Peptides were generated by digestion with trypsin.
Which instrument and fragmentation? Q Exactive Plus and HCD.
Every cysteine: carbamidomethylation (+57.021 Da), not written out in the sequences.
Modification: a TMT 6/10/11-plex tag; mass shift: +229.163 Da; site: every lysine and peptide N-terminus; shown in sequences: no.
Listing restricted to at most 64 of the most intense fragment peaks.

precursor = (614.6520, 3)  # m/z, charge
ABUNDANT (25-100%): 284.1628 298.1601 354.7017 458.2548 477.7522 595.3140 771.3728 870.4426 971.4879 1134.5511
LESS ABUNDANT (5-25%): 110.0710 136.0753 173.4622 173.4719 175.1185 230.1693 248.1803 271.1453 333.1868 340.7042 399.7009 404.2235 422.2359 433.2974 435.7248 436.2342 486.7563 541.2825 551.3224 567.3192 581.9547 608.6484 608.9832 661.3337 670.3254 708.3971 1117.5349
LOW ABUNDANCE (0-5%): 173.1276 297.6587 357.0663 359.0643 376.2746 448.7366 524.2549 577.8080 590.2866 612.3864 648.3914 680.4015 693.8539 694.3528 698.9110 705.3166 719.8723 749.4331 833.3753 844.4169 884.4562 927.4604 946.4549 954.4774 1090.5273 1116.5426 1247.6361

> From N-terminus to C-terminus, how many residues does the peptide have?
15 residues long.

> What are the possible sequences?
#1 NGGHIYTVTEHAGTR: firm

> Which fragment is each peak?
y1+ at 175.1185, y3+ at 333.1868, y4+ at 404.2235, y5+ at 541.2825, y5++ at 271.1453, y6+ at 670.3254, y7+ at 771.3728, y8+ at 870.4426, y8++ at 435.7248, y9+ at 971.4879, y10+ at 1134.5511, y11+ at 1247.6361, b3+ at 458.2548, b4+ at 595.3140, b4++ at 298.1601, b5+ at 708.3971, b5++ at 354.7017, b6++ at 436.2342, b7++ at 486.7563, b11++ at 719.8723, y5-NH3+ at 524.2549, y10-H2O+ at 1116.5426, b7-H2O++ at 477.7522, b9-H2O++ at 577.8080, a4+ at 567.3192, a5+ at 680.4015, precursor-H2O+++ at 608.6484, Imm-H at 110.0710, Imm-Y at 136.0753, whole tag at 230.1693, precursor-H2O+++ iso1 at 608.9832

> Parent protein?
Secreted protein (CTHT_0071970, G0SFS7, Chaetomium thermophilum), residues 346 to 360.

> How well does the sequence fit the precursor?
m/z calculated: 614.6534. Resulting error: -2.2 ppm.

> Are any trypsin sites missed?
No site was missed.